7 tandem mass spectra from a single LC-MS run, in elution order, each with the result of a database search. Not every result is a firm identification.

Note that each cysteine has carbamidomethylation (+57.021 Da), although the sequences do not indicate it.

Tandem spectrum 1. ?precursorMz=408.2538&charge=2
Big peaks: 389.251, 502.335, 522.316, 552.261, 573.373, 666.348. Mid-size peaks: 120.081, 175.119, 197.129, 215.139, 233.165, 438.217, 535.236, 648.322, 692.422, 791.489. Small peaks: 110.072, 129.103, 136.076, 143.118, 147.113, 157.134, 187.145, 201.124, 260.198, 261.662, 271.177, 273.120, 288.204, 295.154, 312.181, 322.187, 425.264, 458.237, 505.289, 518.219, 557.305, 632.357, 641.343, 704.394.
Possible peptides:
1. EIALTLR (prob. 95%)
Modified residues: none | Cleavages seen: 5 of 6 | Neutral mass: 814.493 Da | Residues the ladder does not order: E1-I2
Interpreted peaks: 175.12 [y1], 215.14 [a2], 271.18 [y2-NH3], 288.20 [y2], 389.25 [y3], 502.34 [y4], 573.37 [y5]

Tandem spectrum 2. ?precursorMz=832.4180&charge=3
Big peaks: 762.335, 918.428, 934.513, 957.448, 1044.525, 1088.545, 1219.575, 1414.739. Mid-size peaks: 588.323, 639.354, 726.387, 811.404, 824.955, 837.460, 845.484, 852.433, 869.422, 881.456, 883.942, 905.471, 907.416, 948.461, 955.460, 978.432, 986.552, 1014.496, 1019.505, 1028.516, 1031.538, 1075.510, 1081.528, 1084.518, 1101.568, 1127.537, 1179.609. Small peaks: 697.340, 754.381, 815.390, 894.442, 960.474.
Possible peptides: none found
Neutral mass: 2494.232 Da

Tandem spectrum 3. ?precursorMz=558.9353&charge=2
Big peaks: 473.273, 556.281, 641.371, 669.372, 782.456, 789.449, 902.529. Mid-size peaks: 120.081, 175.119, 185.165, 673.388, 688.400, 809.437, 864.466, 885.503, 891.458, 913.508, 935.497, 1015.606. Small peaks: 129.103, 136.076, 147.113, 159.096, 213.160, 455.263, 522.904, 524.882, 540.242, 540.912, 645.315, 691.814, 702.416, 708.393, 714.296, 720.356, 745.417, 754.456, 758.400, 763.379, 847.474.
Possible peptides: unidentified
Neutral mass: 1115.856 Da

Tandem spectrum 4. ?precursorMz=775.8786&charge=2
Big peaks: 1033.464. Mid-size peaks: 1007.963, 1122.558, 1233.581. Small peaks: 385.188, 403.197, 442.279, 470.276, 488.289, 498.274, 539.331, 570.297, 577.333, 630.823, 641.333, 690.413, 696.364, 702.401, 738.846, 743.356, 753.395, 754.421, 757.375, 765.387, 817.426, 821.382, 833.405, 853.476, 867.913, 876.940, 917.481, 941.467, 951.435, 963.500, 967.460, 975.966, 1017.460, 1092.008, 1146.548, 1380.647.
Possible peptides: unknown
Neutral mass: 1549.743 Da
A peptide near this m/z would explain some peaks: APFSIPDTVGEMER (2+), giving 403.20 [b4], 821.38 [y7], 1033.46 [y9], 1146.55 [y10], 1233.58 [y11], 1380.65 [y12]

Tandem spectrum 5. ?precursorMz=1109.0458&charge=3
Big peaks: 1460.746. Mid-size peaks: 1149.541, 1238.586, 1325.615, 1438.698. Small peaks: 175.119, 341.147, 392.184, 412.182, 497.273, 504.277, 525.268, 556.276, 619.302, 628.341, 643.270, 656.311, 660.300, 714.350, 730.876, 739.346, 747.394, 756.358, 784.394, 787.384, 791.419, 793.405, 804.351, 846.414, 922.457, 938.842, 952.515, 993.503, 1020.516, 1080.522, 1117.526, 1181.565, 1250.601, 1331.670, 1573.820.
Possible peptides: no reliable match
Neutral mass: 3324.116 Da

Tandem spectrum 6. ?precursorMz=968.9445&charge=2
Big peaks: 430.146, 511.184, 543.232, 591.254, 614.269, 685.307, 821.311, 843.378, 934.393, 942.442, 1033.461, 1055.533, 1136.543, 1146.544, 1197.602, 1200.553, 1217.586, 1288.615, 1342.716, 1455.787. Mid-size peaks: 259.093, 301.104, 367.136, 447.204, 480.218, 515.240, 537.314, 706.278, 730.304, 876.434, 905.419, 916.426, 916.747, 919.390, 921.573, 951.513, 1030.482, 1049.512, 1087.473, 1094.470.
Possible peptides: not identified
Neutral mass: 1935.874 Da

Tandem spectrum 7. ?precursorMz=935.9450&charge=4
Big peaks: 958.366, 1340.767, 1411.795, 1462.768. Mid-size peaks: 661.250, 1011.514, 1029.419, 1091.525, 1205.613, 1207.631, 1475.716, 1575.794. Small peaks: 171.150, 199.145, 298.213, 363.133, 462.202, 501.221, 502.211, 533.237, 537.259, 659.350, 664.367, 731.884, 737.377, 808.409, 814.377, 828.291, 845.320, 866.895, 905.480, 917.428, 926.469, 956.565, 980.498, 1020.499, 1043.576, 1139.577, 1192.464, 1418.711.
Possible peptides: unassigned
Neutral mass: 3739.751 Da

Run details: Organisms in this study: Homo sapiens and Toxoplasma gondii RH. Sample details: strain: RH AP2XII-1 mAID / AP2XI-2 mAID; material: infected human foreskin fibroblast cells; genotype: AP2XII-1 and AP2XI-2 conditional double knockdown (auxin-inducible degron); treatment: indole-3-acetic acid (AP2 depletion); time: 48 h; medium: DMEM with 10% fetal bovine serum. Proteolytic enzyme: trypsin. Instrument: Q Exactive HF.